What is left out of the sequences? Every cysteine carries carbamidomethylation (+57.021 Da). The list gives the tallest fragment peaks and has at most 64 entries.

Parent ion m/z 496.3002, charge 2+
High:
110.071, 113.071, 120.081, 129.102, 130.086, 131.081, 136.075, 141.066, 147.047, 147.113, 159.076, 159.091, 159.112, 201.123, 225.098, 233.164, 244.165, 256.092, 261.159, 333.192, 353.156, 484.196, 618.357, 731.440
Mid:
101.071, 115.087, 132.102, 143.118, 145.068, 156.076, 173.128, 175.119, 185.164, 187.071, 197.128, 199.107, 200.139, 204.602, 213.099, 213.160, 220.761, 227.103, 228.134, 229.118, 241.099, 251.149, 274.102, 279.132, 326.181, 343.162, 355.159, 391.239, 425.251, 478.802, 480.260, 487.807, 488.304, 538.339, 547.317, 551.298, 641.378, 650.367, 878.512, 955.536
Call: IFLATSAIR (85%); or LFLFNLPK (10%)
The fragments do not clearly separate these candidates.
Mods: none
Monoisotopic mass: 990.5862 Da
Precursor error: -0.4 ppm
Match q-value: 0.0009
Order taken from the database: T5-I8
Ion assignments (first sequence):
120.081,imm. F
175.119,y1
233.164,a2
261.159,b2
547.317,y5
618.357,y6
731.440,y7
878.512,y8

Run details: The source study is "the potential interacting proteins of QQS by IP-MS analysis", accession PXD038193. The sample derives from Arabidopsis thaliana. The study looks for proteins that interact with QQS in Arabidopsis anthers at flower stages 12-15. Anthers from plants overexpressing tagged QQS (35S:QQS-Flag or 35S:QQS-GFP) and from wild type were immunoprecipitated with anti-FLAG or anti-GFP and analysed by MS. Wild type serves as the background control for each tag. Recorded for this sample: material: anthers; time: flower stage 12-15; genotype: QQS overexpression (35S:QQS-GFP); extract: anti-GFP immunoprecipitation. Enzymatic digestion was performed using trypsin. Acquisition: HCD on LTQ.